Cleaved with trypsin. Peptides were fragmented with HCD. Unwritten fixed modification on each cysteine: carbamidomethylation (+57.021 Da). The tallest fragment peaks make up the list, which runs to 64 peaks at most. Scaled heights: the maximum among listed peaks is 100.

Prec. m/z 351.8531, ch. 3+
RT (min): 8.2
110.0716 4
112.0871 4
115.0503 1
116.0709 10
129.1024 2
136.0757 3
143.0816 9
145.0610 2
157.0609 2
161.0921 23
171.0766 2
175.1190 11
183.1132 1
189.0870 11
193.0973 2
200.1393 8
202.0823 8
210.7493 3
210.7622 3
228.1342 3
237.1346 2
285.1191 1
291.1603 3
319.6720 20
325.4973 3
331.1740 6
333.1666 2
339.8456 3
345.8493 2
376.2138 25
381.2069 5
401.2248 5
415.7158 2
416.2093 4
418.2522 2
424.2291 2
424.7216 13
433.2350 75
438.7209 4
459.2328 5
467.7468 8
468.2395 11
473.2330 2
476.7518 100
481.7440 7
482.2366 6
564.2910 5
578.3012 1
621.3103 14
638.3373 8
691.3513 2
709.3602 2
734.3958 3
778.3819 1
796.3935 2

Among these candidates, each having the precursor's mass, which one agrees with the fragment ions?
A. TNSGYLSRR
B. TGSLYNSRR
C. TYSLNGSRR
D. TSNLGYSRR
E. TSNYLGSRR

D
Matched b and y ions by option: 4 for A, 3 for B, 3 for C, 11 for D and 6 for E.

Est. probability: 0.99
Labelled peaks:
175.12,y1+
418.25,y3+
291.16,y4++
638.34,y5+
319.67,y5++
376.21,y6++
433.24,y7++
476.75,y8++
189.09,b2+
416.21,b4+
473.23,b5+
401.22,y3-NH3+
564.29,y4-NH3+
621.31,y5-NH3+
734.40,y6-NH3+
424.23,y7-H2O++
424.72,y7-NH3++
467.75,y8-H2O++
468.24,y8-NH3++
171.08,b2-H2O+
285.12,b3-H2O+
161.09,a2+
345.85,prec-H2O+++
200.14,int NL-CO
202.08,int SN
228.13,int NL
112.09,imm. R-NH3
136.08,imm. Y